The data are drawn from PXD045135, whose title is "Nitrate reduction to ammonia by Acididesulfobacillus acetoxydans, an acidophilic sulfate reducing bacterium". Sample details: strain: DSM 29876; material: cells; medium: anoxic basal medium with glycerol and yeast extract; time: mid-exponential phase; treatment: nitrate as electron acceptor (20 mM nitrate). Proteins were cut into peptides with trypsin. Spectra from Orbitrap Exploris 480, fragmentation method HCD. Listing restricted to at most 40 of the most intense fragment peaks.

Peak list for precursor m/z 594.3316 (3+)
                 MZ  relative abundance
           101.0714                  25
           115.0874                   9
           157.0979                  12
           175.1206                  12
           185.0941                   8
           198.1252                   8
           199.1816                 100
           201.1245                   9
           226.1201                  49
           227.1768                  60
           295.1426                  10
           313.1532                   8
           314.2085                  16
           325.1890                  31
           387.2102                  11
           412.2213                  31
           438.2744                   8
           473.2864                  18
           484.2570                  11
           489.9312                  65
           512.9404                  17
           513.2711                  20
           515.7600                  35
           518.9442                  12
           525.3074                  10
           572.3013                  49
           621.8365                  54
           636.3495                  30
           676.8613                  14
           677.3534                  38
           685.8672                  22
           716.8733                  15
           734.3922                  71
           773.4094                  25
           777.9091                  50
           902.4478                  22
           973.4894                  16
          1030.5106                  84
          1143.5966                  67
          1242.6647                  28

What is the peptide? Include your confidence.
ILSPQVLGAEHYQVAR
Posterior probability: 0.99
Alternative assignments: none found

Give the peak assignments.
101.0714 → immonium Q
157.0979 → internal-SP-CO
175.1206 → y(1)
185.0941 → internal-SP
198.1252 → internal-PQ-CO
199.1816 → a(2)
201.1245 → internal-LS
226.1201 → internal-PQ
227.1768 → b(2)
295.1426 → internal-SPQ-H2O
313.1532 → internal-SPQ
314.2085 → b(3)
325.1890 → internal-PQV
387.2102 → y(6)++
412.2213 → internal-SPQV
438.2744 → internal-PQVL
473.2864 → y(4)
489.9312 → y(13)+++
515.7600 → y(9)++
518.9442 → y(14)+++
572.3013 → y(10)++
621.8365 → y(11)++
636.3495 → y(5)
676.8613 → y(12)-H2O++
677.3534 → y(12)-NH3++
685.8672 → y(12)++
734.3922 → y(13)++
773.4094 → y(6)
777.9091 → y(14)++
902.4478 → y(7)
973.4894 → y(8)
1030.5106 → y(9)
1143.5966 → y(10)
1242.6647 → y(11)